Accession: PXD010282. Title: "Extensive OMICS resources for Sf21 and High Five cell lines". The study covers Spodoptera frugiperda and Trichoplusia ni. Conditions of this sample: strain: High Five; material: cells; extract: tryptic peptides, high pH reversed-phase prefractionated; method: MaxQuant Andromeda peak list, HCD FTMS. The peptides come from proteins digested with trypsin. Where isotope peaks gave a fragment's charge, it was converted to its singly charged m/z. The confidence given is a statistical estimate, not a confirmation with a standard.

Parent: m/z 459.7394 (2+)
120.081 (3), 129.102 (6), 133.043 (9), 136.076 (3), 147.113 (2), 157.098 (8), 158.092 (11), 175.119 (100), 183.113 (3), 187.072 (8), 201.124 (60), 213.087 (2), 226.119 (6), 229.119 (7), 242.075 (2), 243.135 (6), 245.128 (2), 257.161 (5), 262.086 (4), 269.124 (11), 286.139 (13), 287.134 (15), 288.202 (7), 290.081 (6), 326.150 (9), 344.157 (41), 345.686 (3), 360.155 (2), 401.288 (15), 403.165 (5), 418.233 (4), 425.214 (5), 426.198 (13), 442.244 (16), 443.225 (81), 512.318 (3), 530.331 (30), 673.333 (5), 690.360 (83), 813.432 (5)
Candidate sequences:
1) DLC(cam)EIIR, 95%
PTMs: carbamidomethylation on C3; Elemental formula: C38H67N11O13S; Calculated mass: 917.4641 Da; Bond coverage: 5 of 6
Annotated peaks:
- 175.119: y1
- 288.202: y2
- 401.288: y3
- 530.331: y4
- 690.360: y5
- 345.686: y5++
- 229.119: b2
- 158.092: y1-NH3
- 512.318: y4-H2O
- 673.333: y5-NH3
- 201.124: a2
- 243.135: internal EI
- 262.086: internal C(cam)E-CO
- 290.081: internal C(cam)E
- 403.165: internal LC(cam)E
- 133.043: imm(C(cam))